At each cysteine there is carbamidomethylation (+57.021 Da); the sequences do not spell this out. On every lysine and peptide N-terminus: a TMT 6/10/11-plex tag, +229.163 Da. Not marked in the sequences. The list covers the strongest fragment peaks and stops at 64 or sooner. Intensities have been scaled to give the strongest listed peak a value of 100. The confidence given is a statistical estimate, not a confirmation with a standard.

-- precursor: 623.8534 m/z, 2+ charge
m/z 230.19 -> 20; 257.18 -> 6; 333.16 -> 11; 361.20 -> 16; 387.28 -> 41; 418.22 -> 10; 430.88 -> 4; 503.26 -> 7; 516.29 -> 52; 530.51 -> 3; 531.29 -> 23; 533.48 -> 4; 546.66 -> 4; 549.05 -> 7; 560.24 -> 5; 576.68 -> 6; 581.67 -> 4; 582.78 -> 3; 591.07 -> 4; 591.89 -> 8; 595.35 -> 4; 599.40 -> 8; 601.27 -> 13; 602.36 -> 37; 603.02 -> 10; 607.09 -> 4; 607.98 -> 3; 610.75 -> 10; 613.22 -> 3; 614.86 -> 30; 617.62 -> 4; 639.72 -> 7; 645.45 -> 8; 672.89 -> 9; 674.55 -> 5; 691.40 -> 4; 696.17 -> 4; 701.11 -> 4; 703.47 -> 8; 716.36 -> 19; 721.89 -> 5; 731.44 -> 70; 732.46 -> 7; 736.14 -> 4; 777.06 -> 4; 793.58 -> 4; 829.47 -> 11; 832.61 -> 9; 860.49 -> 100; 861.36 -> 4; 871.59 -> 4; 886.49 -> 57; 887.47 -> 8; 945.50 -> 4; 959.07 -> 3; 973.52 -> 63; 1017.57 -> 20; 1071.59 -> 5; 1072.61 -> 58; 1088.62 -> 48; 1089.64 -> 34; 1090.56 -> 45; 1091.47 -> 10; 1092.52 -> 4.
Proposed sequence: MGLAEELVR
Estimated confidence: very high
Modifications: only the fixed ones | Calculated monoisotopic mass: 1245.6954 Da | Precursor mass error: -2.5 ppm | Matched intensity: 63% | Backbone bonds with an ion: 8 of 8 | Source protein: Pyruvate carboxylase, mitochondrial (Pc, P52873) | Position in protein: 724-732 | Measured neutral mass: 1245.692 Da
Fragment matches:
ion	m/z
y2-NH3	257.18
a1	333.16
b1	361.20
y3	387.28
b2	418.22
a3	503.26
y4	516.29
b3	531.29
b4	602.36
parent-H2O(2+)	614.86
y5	645.45
y6	716.36
b5	731.44
b5 13C	732.46
y7	829.47
b6	860.49
b6 13C	861.36
y8	886.49
y8 13C	887.47
a7	945.50
b7	973.52
b8	1072.61

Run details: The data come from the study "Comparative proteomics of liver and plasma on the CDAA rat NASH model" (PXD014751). Species of origin: Rattus norvegicus. Sample details: strain: Han Wistar (RjHan:WI); time: 12 weeks on diet; diet: CDAA and CSAA animals mixed in one TMT plex. Proteins were proteolysed with trypsin. Instrument: Orbitrap Fusion Lumos (fragmentation by CID). Fragment masses are of low resolution, good to about 0.5 m/z.